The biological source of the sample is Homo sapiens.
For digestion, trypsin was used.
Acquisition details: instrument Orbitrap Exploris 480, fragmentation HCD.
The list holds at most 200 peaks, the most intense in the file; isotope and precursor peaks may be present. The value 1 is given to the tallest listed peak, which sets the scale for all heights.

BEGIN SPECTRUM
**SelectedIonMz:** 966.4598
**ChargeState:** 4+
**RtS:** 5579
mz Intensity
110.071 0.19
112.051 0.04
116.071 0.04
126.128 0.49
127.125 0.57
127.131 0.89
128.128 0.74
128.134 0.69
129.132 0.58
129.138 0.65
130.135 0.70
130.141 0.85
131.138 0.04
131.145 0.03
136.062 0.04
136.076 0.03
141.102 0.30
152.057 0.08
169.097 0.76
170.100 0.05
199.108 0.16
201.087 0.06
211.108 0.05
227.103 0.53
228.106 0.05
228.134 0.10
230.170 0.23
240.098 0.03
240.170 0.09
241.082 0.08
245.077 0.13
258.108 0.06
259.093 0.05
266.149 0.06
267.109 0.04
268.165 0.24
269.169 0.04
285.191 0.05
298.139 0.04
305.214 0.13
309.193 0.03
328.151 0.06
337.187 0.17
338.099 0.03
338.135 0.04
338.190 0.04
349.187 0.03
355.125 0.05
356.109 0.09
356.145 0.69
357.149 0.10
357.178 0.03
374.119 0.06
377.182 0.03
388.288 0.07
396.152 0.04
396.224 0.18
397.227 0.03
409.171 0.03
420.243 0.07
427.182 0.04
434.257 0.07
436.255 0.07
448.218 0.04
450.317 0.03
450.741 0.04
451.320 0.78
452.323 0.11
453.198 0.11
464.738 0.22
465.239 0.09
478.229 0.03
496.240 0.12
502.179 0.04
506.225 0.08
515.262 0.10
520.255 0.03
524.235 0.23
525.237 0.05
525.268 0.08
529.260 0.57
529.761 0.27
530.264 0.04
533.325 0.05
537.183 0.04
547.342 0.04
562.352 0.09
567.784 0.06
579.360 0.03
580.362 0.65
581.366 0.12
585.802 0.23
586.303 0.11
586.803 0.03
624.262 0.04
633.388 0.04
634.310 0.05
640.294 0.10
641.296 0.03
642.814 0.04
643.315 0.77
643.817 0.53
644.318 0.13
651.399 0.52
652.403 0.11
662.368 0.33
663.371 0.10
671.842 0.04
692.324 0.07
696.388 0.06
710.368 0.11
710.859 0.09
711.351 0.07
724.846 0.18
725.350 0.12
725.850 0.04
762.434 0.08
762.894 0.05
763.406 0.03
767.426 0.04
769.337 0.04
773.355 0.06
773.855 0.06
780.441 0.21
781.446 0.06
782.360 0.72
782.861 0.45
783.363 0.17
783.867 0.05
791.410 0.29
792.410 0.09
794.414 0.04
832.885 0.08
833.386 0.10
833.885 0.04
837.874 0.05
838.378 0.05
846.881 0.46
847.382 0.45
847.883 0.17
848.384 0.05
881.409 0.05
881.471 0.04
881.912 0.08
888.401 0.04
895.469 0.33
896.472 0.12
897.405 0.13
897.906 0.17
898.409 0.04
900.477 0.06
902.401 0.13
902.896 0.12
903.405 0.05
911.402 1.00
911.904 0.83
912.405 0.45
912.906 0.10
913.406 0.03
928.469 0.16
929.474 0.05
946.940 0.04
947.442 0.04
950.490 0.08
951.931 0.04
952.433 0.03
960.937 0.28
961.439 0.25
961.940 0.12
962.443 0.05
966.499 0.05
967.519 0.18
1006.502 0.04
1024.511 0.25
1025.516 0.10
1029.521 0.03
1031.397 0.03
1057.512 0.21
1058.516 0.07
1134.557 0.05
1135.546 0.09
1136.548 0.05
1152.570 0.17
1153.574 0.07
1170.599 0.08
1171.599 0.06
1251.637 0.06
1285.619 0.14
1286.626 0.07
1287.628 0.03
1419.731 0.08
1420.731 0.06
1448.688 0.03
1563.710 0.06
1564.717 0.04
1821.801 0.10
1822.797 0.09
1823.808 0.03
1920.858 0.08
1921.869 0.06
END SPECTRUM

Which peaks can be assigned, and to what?
451.320 y1, 580.362 y2, 651.399 y3, 780.441 y4, 895.469 y5, 1024.511 y6, 1152.570 y7, 1251.637 y8, 1419.731 y10, 710.368 y10(2+), 794.414 y12(2+), 434.257 b1, 547.342 b2, 662.368 b3, 791.410 b4, 928.469 b5, 464.738 b5(2+), 1057.512 b6, 529.260 b6(2+), 1170.599 b7, 585.802 b7(2+), 1285.619 b8, 643.315 b8(2+), 1448.688 b9, 724.846 b9(2+), 1563.710 b10, 782.360 b10(2+), 846.881 b11(2+), 1821.801 b12, 911.402 b12(2+), 1920.858 b13, 960.937 b13(2+), 562.352 y2-18, 633.388 y3-18, 762.434 y4-18, 1006.502 y6-18, 1134.557 y7-18, 1135.546 y7-17, 567.784 y7-18(2+), 520.255 b6-18(2+), 634.310 b8-18(2+), 773.355 b10-18(2+), 837.874 b11-18(2+), 902.401 b12-18(2+), 951.931 b13-18(2+), 900.477 a5, 1029.521 a6, 141.102 int(PA-28), 169.097 int(PA), 199.108 int(PE-28), 201.087 int(EA), 227.103 int(PE), 228.134 int(VQ), 240.098 int(QE-18), 241.082 int(EE-18), 245.077 int(DE), 258.108 int(QE), 259.093 int(EE), 266.149 int(PAP), 267.109 int(EH), 268.165 int(PAV), 298.139 int(EPA), 337.187 int(PAPA), 338.135 int(PEE-18), 356.109 int(DEE-18), 356.145 int(PEE), 357.178 int(VQE), 374.119 int(DEE), 396.152 int(EHE), 396.224 int(PAVQ), 427.182 int(EEPA), 436.255 int(PAPAV), 453.198 int(PEEP), 502.179 int(QEDE), 524.235 int(PEEPA), 525.268 int(PAVQE), 537.183 int(YDEE), 640.294 int(PAVQED), 110.071 immonium H, 136.076 immonium Y, 305.214 tag ion, 126.128 reporter ion, 127.125 reporter ion, 127.131 reporter ion, 128.128 reporter ion, 128.134 reporter ion, 129.132 reporter ion, 129.138 reporter ion, 130.135 reporter ion, 130.141 reporter ion, 131.138 reporter ion, 131.145 reporter ion, 170.100 int(PA)+i, 228.106 int(PE)+i, 269.169 int(PAV)+i, 338.190 int(PAPA)+i, 357.149 int(PEE)+i, 397.227 int(PAVQ)+i, 452.323 y1+i, 465.239 b5(2+)+i, 525.237 int(PEEPA)+i, 529.761 b6(2+)+i, 530.264 b6(2+)+2i, 581.366 y2+i, 586.303 b7(2+)+i, 586.803 b7(2+)+2i, 641.296 int(PAVQED)+i, 643.817 b8(2+)+i, 644.318 b8(2+)+2i, 652.403 y3+i, 663.371 b3+i, 725.350 b9(2+)+i, 725.850 b9(2+)+2i, 773.855 b10-18(2+)+i, 781.446 y4+i, 782.861 b10(2+)+i, 783.363 b10(2+)+2i, 783.867 b10(2+)+3i, 792.410 b4+i, 838.378 b11-18(2+)+i, 847.382 b11(2+)+i, 847.883 b11(2+)+2i, 848.384 b11(2+)+3i, 896.472 y5+i, 902.896 b12-18(2+)+i, 903.405 b12-18(2+)+2i, 911.904 b12(2+)+i, 912.405 b12(2+)+2i, 912.906 b12(2+)+3i, 929.474 b5+i, 952.433 b13-18(2+)+i, 961.439 b13(2+)+i, 961.940 b13(2+)+2i, 962.443 b13(2+)+3i, 1025.516 y6+i, 1058.516 b6+i, 1136.548 y7-17+i, 1153.574 y7+i, 1171.599 b7+i, 1286.626 b8+i, 1287.628 b8+2i, 1420.731 y10+i, 1564.717 b10+i, 1822.797 b12+i, 1823.808 b12+2i, 1921.869 b13+i

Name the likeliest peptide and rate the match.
{"(tmtpro)-ELDEHELDYDEEVPEEPAPAVQEDEAEK(tmtpro)": "near certain, 99%"}

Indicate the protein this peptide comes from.
Zinc finger CCCH domain-containing protein 18 (ZC3H18, Q86VM9), residues 122 to 149.

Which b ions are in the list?
b1, b2, b3, b4, b5, b6, b7, b8, b9, b10, b11, b12 and b13.

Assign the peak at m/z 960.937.
You are looking at b13(2+) at m/z 960.937, which corresponds to the first 13 residues (ELDEHELDYDEEV), charge 2+.

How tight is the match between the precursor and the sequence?
A theoretical m/z of 966.4595 puts the error at +0.3 ppm.